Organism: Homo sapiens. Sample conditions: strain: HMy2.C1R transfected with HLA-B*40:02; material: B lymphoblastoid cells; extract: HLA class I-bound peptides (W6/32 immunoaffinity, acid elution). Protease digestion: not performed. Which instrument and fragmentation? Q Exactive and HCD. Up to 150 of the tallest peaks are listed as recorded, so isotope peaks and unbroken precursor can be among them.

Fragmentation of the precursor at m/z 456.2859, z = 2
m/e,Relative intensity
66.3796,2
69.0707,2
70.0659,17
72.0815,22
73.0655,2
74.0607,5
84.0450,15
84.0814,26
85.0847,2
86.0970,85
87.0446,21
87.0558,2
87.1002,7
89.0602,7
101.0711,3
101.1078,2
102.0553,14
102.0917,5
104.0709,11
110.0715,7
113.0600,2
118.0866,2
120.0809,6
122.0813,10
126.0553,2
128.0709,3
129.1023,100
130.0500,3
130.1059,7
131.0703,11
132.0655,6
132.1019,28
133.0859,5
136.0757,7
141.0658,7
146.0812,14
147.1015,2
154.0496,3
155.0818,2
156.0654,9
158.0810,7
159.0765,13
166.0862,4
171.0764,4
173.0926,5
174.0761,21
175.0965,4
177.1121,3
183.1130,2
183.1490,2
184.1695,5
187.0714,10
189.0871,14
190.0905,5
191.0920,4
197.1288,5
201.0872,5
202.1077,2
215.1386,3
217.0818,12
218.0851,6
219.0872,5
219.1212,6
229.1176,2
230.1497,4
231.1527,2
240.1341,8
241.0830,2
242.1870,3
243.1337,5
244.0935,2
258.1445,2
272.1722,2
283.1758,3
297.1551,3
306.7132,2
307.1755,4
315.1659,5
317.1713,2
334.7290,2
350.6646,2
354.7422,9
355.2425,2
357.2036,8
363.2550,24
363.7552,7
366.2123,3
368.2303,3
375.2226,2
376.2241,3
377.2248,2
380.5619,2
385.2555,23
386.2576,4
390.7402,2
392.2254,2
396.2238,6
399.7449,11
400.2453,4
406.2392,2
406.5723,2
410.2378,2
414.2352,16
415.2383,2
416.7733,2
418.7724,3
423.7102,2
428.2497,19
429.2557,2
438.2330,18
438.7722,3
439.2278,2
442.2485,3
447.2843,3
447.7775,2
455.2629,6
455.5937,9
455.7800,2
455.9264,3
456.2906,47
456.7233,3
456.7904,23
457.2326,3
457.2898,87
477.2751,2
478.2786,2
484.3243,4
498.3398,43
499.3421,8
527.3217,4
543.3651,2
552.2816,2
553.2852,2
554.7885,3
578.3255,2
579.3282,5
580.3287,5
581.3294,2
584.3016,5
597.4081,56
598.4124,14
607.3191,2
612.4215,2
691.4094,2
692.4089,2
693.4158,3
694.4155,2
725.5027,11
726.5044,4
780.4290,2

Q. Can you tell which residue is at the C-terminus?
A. Leucine or isoleucine (L/I).

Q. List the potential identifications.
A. GEKVIPRL - 0.95

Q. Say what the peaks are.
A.
- 70.0659: P immonium
- 72.0815: V immonium
- 84.0450: E-H2O immonium
- 84.0814: K-NH3 immonium
- 85.0847: K-NH3 immonium 13C
- 86.0970: L/I immonium
- 87.1002: L/I immonium 13C
- 101.1078: K immonium
- 102.0553: E immonium
- 132.1019: y1
- 159.0765: a2
- 187.0714: b2
- 230.1497: EK-CO internal
- 240.1341: EK-H2O internal
- 258.1445: EK internal
- 297.1551: b3-H2O
- 315.1659: b3
- 354.7422: y6-NH3^2+
- 355.2425: y6-NH3^2+ 13C
- 363.2550: y6^2+
- 363.7552: y6^2+ 13C
- 368.2303: y3-NH3
- 385.2555: y3
- 386.2576: y3 13C
- 390.7402: b7^2+
- 396.2238: b4-H2O
- 414.2352: b4
- 415.2383: b4 13C
- 418.7724: y7-H2O^2+
- 447.2843: prec-H2O^2+
- 447.7775: prec-NH3^2+
- 456.2906: prec^2+
- 456.7904: prec^2+ 13C
- 498.3398: y4
- 499.3421: y4 13C
- 527.3217: b5
- 597.4081: y5
- 598.4124: y5 13C
- 725.5027: y6
- 726.5044: y6 13C

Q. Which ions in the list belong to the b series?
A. b2, b3, b4, b5 and b7.